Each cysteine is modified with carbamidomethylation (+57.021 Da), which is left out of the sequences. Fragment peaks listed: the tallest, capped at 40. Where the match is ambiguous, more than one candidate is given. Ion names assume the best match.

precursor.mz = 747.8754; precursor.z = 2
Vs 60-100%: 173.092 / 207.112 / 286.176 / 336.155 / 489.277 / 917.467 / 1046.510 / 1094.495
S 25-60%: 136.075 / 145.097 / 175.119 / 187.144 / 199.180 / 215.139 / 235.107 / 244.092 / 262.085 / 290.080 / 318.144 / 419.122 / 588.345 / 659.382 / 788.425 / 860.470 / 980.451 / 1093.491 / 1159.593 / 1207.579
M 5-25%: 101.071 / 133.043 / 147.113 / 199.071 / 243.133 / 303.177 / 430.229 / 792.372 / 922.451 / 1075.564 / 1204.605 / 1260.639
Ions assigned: imm. Q 101.071, imm. Y 136.075, y1 175.119, TL-CO internal 187.144, a2 207.112, TL internal 215.139, b2 235.107, LE internal 243.133, VSV internal 286.176, y2 303.177, b3-H2O 318.144, b3 336.155, y4 489.277, y5 588.345, y6 659.382, y7 788.425, y8 917.467, y9 1046.510, y10 1159.593, y11 1260.639
Proposed peptides: {"AYTLEEEAVSVQR": "secure"}
PTMs: none
Formula: C64H103N17O24
Error: +0.0 ppm
Share of listed intensity explained: 62%
Bond coverage: 10 of 12
Species: Homo sapiens
Precursor neutral mass: 1493.736 Da

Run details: Sampled organism(s): Homo sapiens. Sample details: method: strong cation exchange fractionation; extract: strong cation exchange peptide fraction; fraction: SCX fraction 3. The protease used was trypsin. Precursor fragmentation: HCD.